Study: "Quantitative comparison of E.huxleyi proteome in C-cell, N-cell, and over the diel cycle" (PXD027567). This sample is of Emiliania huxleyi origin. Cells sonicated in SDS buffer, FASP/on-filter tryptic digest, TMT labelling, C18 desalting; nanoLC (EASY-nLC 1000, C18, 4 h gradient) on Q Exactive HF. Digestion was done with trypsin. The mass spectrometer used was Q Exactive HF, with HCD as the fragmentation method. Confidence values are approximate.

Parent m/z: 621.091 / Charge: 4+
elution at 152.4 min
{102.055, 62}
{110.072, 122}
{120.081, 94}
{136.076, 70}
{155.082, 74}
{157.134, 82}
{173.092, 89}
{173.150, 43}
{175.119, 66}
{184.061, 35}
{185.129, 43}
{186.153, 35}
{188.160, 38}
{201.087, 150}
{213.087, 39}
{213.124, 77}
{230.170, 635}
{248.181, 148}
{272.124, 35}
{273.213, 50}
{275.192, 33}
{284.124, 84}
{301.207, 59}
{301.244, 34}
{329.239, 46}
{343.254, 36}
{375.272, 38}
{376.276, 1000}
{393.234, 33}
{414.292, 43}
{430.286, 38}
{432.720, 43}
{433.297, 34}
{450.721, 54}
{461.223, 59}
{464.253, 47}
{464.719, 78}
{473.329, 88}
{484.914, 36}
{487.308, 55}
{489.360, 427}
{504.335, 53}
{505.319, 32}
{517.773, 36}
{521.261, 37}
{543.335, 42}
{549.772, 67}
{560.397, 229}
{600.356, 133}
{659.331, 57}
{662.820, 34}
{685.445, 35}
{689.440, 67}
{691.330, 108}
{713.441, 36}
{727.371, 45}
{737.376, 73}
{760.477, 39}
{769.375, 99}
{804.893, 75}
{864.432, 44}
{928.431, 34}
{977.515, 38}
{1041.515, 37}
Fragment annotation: imm. E 102.055; imm. H 110.072; imm. Y 136.076; internal GP 155.082; internal AI-CO 157.134; internal AE-CO 173.092; internal AI 185.129; internal AE 201.087; intact tag 230.170; internal AEA 272.124; internal GPE 284.124; y1+ 376.276; b10+++ 461.223; b5++ 464.719; y2+ 489.360; b6++ 521.261; b7++ 549.772; y3+ 560.397; b9++ 662.820; y4+ 689.440; b10++ 691.330; b4-CH4SO+ 727.371; y5+ 760.477; b12++ 769.375; b13++ 804.893; b5-CH4SO+ 864.432; b5+ 928.431; b6-CH4SO+ 977.515; b6+ 1041.515
Possible sequences:
- [+229.1629]-M[+15.9949]HYNHLGPEGVGAIAEALK[+229.1629]: 99%
Formula: C105[13C]8H179N27[15N]2O31S; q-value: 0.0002; Source protein: Uncharacterized protein (EHUX00137_LOCUS28371, A0A7S3SX66); Residues: 156-174; Taxon: Emiliania huxleyi